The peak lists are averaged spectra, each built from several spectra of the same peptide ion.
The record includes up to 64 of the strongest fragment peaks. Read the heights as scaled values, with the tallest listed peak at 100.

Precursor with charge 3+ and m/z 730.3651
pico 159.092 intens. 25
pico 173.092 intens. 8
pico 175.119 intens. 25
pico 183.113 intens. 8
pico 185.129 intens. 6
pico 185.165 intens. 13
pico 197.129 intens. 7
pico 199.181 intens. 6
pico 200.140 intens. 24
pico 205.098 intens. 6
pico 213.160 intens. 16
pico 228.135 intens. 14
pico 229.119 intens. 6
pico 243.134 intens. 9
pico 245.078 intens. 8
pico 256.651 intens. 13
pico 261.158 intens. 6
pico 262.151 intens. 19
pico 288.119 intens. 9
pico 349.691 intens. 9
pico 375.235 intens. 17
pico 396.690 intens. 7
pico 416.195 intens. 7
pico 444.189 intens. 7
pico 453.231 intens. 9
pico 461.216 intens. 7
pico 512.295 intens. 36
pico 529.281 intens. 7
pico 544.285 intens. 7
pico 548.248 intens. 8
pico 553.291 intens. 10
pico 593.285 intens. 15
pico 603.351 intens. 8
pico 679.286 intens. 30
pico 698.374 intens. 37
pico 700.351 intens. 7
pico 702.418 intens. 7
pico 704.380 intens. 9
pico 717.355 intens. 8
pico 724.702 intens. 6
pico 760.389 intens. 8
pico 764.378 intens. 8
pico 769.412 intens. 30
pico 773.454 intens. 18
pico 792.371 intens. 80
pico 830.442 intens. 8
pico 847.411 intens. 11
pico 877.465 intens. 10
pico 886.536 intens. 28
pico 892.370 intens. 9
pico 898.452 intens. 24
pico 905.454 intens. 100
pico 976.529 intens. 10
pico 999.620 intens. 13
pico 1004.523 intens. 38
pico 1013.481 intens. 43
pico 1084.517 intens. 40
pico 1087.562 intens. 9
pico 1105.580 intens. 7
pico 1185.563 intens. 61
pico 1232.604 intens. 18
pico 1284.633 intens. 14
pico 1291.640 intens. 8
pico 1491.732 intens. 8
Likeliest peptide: DRFEMLLVTADEAWHISR
How sure: 99%
Modifications: none
Elemental formula: C97H149N27O29S
Monoisotopic mass: 2188.0735 Da
Protein's organism: Escherichia coli
What each peak is: {"imm. W": 159.092, "internal-TA": 173.092, "y1": 175.119, "internal-LV-CO": 185.165, "internal-LV": 213.160, "internal-DE": 245.078, "y4++": 256.651, "y2": 262.151, "internal-TAD": 288.119, "y5++": 349.691, "y3": 375.235, "b6++": 396.690, "b7++": 453.231, "y4": 512.295, "b9-H2O++": 544.285, "b4": 548.248, "b9++": 553.291, "y10++": 593.285, "b5": 679.286, "y5": 698.374, "a6": 764.378, "y6": 769.412, "b6": 792.371, "a7": 877.465, "y7": 898.452, "b7": 905.454, "a8": 976.529, "b8": 1004.523, "y8": 1013.481, "y9": 1084.517, "b9-H2O": 1087.562, "b9": 1105.580, "y10": 1185.563, "y11": 1284.633, "b11": 1291.640}

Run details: Derived from Escherichia coli. Fragmented by HCD.